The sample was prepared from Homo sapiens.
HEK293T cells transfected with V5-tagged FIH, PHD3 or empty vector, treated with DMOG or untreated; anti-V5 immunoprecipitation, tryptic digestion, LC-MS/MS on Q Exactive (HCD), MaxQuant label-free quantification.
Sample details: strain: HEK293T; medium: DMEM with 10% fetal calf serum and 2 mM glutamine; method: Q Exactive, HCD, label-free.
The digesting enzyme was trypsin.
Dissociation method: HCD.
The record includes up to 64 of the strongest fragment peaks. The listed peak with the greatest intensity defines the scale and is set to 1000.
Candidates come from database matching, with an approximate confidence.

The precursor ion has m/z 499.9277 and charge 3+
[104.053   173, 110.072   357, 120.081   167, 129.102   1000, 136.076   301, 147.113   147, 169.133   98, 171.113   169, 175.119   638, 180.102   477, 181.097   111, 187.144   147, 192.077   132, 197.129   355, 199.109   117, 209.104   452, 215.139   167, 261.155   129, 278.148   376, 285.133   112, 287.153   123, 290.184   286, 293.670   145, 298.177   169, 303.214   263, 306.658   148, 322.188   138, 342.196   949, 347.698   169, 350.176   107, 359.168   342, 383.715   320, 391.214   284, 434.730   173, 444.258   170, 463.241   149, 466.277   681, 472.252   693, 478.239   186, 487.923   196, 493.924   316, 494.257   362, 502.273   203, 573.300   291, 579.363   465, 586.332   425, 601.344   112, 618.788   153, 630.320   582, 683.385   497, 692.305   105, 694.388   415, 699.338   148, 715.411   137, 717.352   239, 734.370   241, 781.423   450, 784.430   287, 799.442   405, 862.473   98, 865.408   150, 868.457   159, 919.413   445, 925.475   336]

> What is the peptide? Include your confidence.
1. RDSLTGSSDLYKR: high

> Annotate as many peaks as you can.
175.119 = y1, 303.214 = y2, 466.277 = y3, 579.363 = y4, 290.184 = y4^2+, 694.388 = y5, 347.698 = y5^2+, 781.423 = y6, 391.214 = y6^2+, 868.457 = y7, 434.730 = y7^2+, 925.475 = y8, 463.241 = y8^2+, 359.168 = b3, 472.252 = b4, 573.300 = b5, 287.153 = b5^2+, 630.320 = b6, 717.352 = b7, 919.413 = b9, 278.148 = b5-18^2+, 306.658 = b6-18^2+, 699.338 = b7-18, 350.176 = b7-18^2+, 444.258 = a4, 493.924 = p-18^3+, 187.144 = int LT-28, 197.129 = int LT-18, 215.139 = int LT, 136.076 = Y immonium, 494.257 = p-18^3+ isotope

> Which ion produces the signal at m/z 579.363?
The peak at m/z 579.363 is the ion y4, which here means the last 4 residues (LYKR), charge 1+.

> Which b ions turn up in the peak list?
b3, b4, b5, b6, b7 and b9.